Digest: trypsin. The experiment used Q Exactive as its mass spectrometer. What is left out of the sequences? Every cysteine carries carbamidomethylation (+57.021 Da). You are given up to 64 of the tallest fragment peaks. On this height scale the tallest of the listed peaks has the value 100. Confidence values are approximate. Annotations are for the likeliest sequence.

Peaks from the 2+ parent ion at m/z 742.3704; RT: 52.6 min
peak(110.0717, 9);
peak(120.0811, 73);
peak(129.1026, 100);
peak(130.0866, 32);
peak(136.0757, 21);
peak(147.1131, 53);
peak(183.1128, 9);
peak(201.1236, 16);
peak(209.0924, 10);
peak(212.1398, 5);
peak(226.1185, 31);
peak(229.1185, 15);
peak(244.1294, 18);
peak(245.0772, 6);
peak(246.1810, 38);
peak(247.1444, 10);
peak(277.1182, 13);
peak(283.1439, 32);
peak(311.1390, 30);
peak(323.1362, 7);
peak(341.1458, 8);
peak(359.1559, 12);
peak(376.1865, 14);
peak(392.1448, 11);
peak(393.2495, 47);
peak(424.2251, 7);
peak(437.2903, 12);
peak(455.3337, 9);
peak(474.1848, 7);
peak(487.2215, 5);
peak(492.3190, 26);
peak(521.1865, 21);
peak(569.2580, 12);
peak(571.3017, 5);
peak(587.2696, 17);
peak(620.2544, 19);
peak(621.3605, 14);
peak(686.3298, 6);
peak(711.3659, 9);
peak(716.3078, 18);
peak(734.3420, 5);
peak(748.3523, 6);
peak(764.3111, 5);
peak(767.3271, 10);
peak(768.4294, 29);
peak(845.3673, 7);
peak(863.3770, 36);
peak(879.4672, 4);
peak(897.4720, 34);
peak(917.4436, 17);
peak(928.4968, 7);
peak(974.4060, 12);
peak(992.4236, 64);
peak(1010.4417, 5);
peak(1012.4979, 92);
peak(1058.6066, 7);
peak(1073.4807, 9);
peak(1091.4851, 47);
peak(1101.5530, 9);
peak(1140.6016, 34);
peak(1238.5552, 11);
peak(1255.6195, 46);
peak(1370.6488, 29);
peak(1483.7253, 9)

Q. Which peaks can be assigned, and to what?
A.
mz,ion
120.0811,imm F
129.1026,y1-H2O
130.0866,y1-NH3
147.1131,y1
201.1236,a2
229.1185,b2
244.1294,internal DK
245.0772,internal DE
246.1810,y2
247.1444,internal VF
277.1182,internal EF
359.1559,internal DDK
376.1865,internal FEV
392.1448,internal DEF
393.2495,y3
474.1848,internal DDKD
492.3190,y4
521.1865,internal DEFE
569.2580,b5-H2O
587.2696,b5
621.3605,y5
716.3078,b6
768.4294,y6
845.3673,b7-H2O
863.3770,b7
879.4672,y7-H2O
897.4720,y7
974.4060,b8-H2O
992.4236,b8
1012.4979,y8
1073.4807,b9-H2O
1091.4851,b9
1140.6016,y9
1238.5552,b10
1255.6195,y10
1370.6488,y11
1483.7253,precursor

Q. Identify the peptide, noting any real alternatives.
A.
- LDDKDEFEVFVK [99%]